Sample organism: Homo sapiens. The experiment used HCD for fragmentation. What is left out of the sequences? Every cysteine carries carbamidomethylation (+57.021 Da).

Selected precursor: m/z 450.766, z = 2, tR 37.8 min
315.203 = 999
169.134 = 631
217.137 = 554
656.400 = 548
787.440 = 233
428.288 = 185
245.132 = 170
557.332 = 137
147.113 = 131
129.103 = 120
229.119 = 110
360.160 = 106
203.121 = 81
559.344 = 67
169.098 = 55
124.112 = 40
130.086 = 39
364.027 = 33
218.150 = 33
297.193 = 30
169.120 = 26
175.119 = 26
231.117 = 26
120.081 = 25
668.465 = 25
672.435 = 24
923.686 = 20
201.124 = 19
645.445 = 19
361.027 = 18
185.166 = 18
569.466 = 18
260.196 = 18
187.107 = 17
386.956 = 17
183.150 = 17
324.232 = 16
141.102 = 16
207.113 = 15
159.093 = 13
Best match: IMVEIPAK (firm)
Modified residues: none
Molecular formula: C41H73N9O11S
Matched intensity: 76%
Bond coverage: 7 of 7
Neutral mass: 899.517 Da
Residues the ladder does not order: none
Identified fragments: 147.113 (y1) | 218.150 (y2) | 315.203 (y3) | 428.288 (y4) | 557.332 (y5) | 656.400 (y6) | 787.440 (y7) | 245.132 (b2) | 129.103 (y1-H2O) | 130.086 (y1-NH3) | 201.124 (y2-NH3) | 297.193 (y3-H2O) | 217.137 (a2) | 141.102 (PA-CO internal) | 169.098 (PA internal) | 203.121 (MV-CO internal) | 229.119 (VE internal) | 231.117 (MV internal) | 360.160 (MVE internal)